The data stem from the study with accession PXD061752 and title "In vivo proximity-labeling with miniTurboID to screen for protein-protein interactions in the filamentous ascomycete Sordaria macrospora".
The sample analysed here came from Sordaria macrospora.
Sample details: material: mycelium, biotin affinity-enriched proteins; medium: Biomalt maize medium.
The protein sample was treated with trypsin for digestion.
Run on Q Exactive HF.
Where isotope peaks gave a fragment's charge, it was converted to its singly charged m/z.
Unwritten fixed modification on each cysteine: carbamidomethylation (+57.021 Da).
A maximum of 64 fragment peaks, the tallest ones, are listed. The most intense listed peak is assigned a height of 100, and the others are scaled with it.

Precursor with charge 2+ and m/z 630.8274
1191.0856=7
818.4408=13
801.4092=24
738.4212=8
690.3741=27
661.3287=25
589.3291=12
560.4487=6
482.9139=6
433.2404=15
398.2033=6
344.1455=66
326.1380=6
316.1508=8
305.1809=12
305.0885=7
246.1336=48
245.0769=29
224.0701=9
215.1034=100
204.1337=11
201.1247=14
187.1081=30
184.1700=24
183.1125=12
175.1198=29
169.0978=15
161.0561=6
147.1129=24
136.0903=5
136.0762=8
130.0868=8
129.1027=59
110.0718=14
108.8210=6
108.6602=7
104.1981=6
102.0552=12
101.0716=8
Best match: VDEVQTGVGATGK
Confidence: 0.99
Runners-up: n/a
Modifications: none
Elemental formula: C52H89N15O21
Intensity explained: 63%
Bond coverage: 9 of 12
Protein match: 4-aminobutyrate aminotransferase (SMACR_01953, A0A8S8ZN27)
Protein's organism: Sordaria macrospora
Measured neutral mass: 1259.640 Da
Residues the ladder does not order: V1-D2, G7-V8, G9-A10
Fragment annotation:
101.07: imm(Q)
102.06: imm(E)
129.10: y1-H2O
130.09: y1-NH3
147.11: y1
187.11: a2
204.13: y2
215.10: b2
245.08: internal DE
305.18: y3
316.15: a3
326.14: b3-H2O
344.15: b3
433.24: y5
589.33: y7
690.37: y8
801.41: y9-NH3
818.44: y9